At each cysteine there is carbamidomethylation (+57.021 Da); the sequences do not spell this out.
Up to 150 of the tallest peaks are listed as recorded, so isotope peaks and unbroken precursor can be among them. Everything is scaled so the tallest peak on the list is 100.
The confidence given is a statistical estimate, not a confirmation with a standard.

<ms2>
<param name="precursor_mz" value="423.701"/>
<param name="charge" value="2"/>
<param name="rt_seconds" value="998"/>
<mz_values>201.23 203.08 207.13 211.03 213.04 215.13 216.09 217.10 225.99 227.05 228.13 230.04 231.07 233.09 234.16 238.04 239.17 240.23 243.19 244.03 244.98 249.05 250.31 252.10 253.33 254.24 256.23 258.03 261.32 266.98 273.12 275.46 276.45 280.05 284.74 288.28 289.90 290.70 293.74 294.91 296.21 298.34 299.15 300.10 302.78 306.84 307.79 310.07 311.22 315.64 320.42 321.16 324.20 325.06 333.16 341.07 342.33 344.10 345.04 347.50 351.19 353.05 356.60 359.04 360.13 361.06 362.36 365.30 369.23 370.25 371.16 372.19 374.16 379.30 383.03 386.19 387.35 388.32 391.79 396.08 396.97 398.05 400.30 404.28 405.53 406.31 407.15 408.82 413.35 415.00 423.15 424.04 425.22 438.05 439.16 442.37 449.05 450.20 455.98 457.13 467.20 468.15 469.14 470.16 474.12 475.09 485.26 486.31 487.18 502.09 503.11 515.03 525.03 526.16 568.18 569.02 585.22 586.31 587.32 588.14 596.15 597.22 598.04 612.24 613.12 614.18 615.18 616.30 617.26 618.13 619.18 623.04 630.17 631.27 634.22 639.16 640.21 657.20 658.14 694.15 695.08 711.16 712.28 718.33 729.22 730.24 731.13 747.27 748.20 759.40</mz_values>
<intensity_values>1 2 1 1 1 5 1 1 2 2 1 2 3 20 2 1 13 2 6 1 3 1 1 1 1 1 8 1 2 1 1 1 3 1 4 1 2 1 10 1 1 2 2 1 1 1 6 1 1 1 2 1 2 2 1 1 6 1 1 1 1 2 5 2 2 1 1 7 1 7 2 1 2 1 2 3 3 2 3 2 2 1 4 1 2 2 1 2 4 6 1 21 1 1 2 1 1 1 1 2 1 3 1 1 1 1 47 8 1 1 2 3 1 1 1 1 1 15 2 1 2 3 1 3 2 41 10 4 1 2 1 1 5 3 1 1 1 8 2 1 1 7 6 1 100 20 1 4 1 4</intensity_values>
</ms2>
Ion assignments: y2 = 233.09 | y6 = 747.27 | b2 = 256.23 | b3 = 370.25 | b4 = 485.26 | b5 = 614.18 | b6 = 729.22 | y2-18 = 215.13 | b2-17 = 239.17 | b5-17 = 597.22 | a5 = 586.31 | b3 isotope = 371.16 | b4 isotope = 486.31 | b5-17 isotope = 598.04 | b5 isotope = 615.18 | b6 isotope = 730.24 | y6 isotope = 748.20
Best match: VRNDEDV (prob. 99%)
Elemental formula: C33H55N11O15
Monoisotopic mass: 845.3879 Da
Explained intensity: 52%
Cleavages seen: 6 of 6
Source protein: Uncharacterized protein YobJ (yobJ, O34774)
Position in protein: 274-280
Residues whose order the peaks leave open: none

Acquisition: Organism: Bacillus subtilis subsp. subtilis NCIB 3610 = ATCC 6051 = DSM 10. Conditions of this sample: strain: NCIB 3610; material: pellicle biofilm cells; time: 28 h. Digestion of the proteins employed trypsin. Fragmentation by HCD. MS2 resolution: low (0.5 m/z tolerance).